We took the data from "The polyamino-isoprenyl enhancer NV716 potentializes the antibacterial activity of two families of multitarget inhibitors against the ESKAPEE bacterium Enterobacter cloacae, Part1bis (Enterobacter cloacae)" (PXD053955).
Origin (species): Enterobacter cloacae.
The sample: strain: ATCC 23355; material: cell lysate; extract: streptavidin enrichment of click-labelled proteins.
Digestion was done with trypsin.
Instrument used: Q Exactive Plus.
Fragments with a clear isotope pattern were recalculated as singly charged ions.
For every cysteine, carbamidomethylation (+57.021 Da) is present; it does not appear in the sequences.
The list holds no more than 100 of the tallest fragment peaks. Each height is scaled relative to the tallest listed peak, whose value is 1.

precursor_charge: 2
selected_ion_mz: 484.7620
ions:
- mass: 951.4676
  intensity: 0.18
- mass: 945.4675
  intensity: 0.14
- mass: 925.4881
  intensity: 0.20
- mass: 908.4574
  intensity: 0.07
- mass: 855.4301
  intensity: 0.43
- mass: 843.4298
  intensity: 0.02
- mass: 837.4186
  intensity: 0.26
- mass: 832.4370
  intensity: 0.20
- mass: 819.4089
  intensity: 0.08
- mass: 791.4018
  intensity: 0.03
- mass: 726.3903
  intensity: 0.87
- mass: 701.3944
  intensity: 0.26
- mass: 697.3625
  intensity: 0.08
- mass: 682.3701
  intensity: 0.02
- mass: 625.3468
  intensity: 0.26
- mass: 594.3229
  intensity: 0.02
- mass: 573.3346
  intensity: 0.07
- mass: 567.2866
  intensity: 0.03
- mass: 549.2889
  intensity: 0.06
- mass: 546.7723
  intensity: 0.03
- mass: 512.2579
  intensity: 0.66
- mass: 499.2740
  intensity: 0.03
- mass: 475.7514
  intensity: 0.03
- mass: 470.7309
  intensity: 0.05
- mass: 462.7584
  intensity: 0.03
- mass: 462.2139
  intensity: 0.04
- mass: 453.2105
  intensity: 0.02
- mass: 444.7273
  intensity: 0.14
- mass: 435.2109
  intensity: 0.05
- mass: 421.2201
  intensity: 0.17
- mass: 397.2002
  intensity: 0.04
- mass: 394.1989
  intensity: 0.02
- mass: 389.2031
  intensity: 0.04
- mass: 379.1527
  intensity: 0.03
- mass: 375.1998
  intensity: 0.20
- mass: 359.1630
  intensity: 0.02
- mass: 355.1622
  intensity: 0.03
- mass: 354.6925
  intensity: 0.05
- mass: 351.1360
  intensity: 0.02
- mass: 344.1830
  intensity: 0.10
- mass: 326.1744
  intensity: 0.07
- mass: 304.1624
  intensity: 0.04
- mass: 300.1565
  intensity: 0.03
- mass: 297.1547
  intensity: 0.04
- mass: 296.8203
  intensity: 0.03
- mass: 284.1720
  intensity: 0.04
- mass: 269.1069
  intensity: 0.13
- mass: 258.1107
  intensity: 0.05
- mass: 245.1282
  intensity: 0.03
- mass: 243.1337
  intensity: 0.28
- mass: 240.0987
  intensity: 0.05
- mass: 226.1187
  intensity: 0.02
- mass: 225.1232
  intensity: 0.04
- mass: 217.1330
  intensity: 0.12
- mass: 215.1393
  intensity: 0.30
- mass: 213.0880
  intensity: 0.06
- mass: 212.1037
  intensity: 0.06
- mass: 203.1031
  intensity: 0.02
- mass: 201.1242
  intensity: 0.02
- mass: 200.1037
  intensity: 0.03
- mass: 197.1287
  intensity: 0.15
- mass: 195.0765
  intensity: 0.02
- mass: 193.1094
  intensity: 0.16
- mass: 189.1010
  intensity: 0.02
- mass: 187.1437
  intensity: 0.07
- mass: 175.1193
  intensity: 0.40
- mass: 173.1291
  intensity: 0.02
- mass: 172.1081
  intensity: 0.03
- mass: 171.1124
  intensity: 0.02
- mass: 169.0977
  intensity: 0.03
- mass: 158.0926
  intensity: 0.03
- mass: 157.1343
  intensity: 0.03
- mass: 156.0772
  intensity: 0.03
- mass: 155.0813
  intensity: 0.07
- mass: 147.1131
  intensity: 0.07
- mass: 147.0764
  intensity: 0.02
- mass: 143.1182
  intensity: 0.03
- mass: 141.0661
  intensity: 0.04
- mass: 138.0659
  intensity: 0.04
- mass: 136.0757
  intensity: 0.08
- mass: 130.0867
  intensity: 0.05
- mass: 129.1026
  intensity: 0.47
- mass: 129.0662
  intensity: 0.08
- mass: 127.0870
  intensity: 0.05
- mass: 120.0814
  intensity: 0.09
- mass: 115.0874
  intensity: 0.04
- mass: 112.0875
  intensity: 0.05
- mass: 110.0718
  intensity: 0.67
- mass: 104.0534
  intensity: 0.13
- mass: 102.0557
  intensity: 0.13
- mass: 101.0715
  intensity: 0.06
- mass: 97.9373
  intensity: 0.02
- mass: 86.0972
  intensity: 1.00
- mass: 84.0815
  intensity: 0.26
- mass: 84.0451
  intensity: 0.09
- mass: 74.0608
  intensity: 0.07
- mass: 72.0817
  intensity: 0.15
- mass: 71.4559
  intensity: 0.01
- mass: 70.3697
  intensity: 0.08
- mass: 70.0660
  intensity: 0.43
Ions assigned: 175.1193 (y1) | 304.1624 (y2) | 375.1998 (y3) | 512.2579 (y4) | 625.3468 (y5) | 726.3903 (y6) | 855.4301 (y7) | 243.1337 (b2) | 344.1830 (b3) | 594.3229 (b5) | 158.0926 (y1-NH3) | 354.6925 (y6-H2O^2) | 837.4186 (y7-H2O) | 225.1232 (b2-H2O) | 326.1744 (b3-H2O) | 215.1393 (a2) | 475.7514 (precursor-H2O^2) | 74.0608 (imm T) | 84.0451 (imm E-H2O) | 86.0972 (imm L/I) | 102.0557 (imm E) | 110.0718 (imm H) | 112.0875 (imm R-NH3)
Match: IETLHAER (prob. 0.99)
Mods: none
Calculated monoisotopic mass: 967.5087 Da
Mass error: +0.8 ppm
Explained intensity: 51%
Backbone bonds with an ion: 7 of 7
Source protein: Chromosome partition protein MukB (mukB, A0A7H8UJE4)
Position in protein: 787-794
Taxon: Enterobacter cloacae
Neutral mass: 967.509 Da